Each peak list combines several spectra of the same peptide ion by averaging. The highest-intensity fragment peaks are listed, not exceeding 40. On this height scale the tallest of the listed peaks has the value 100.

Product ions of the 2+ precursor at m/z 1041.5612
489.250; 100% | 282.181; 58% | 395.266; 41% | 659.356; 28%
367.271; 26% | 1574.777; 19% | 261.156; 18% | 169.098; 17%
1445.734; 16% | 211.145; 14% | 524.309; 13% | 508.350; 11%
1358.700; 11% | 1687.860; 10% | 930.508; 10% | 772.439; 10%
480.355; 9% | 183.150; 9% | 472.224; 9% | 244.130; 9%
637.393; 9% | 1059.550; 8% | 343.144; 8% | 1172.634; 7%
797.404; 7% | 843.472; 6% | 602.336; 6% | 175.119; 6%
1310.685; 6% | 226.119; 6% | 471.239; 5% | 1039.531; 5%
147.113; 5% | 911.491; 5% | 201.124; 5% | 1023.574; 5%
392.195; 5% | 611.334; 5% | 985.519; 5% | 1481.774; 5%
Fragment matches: 147.113 y1+; 261.156 y2+; 392.195 y3+; 489.250 y4+; 602.336 y5+; 659.356 y6+; 772.439 y7+; 843.472 y8+; 930.508 y9+; 1059.550 y10+; 1172.634 y11+; 1358.700 y13+; 1445.734 y14+; 1574.777 y15+; 1687.860 y16+; 211.145 b2+; 282.181 b3+; 395.266 b4+; 508.350 b5+; 637.393 b6+; 1023.574 b10+; 1310.685 b13+; 244.130 y2-NH3+; 471.239 y4-H2O+; 472.224 y4-NH3+; 183.150 a2+; 367.271 a4+; 480.355 a5+; 169.098 int. PA; 343.144 int. PMN; 524.309 int. PALIE; 611.334 int. PALIES
First choice: IPALIESGELESAIGLPMNK
Chance of being right: 99%
Elemental formula: C92H156N22O30S | Calculated mass: 2081.1078 Da | Backbone bonds with an ion: 17 of 19

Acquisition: The sample was taken from Escherichia coli. Note that fragmentation was by HCD.